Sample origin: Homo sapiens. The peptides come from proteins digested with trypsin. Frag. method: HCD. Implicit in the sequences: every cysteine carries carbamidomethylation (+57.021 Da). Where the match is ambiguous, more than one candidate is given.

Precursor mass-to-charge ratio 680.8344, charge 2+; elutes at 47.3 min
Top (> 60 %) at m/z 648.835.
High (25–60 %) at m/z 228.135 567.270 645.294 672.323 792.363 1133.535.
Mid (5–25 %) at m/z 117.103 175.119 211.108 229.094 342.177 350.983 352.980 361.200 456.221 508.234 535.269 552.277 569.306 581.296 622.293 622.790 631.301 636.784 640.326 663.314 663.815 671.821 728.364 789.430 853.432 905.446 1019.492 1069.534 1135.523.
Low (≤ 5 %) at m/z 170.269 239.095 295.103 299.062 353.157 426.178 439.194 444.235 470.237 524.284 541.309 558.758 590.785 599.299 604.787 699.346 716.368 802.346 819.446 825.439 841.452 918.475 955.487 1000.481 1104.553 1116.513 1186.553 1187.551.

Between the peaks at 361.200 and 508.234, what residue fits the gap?
The interval measures 147.034 and matches methionine (M) with oxidation, residue mass 147.035.

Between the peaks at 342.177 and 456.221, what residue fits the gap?
Peak-to-peak difference 114.044; matches asparagine (N), residue mass 114.043.

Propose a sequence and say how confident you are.
VQNNIFHM(+15.99)WR
Conf.: 99%

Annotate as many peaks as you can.
y1: 175.119
y2: 361.200
y3: 508.234
y4: 645.294
y5: 792.363
y6: 905.446
y7: 1019.492
y8: 1133.535
y8++: 567.270
y9++: 631.301
b2: 228.135
b3: 342.177
b4: 456.221
b5: 569.306
b6: 716.368
b7: 853.432
b9: 1186.553
y3-CH4SO: 444.235
y4-CH4SO: 581.296
y5-CH4SO: 728.364
y6-CH4SO: 841.452
y7-CH4SO: 955.487
y8-CH4SO: 1069.534
y8-NH3: 1116.513
y8-CH4SO++: 535.269
y8-NH3++: 558.758
y9-CH4SO++: 599.299
y9-NH3++: 622.790
b2-NH3: 211.108
b4-NH3: 439.194
b5-NH3: 552.277
b6-NH3: 699.346
a5: 541.309
a7: 825.439
precursor-CH4SO++: 648.835
precursor-NH3++: 672.323
NN internal: 229.094
QNNI internal: 470.237
b9 isotope: 1187.551

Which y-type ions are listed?
y1, y2, y3, y4, y5, y6, y7, y8 and y9.

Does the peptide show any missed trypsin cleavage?
The peptide contains none.

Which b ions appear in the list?
b2, b3, b4, b5, b6, b7 and b9.

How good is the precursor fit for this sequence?
m/z calculated: 680.8326. Resulting error: +2.7 ppm.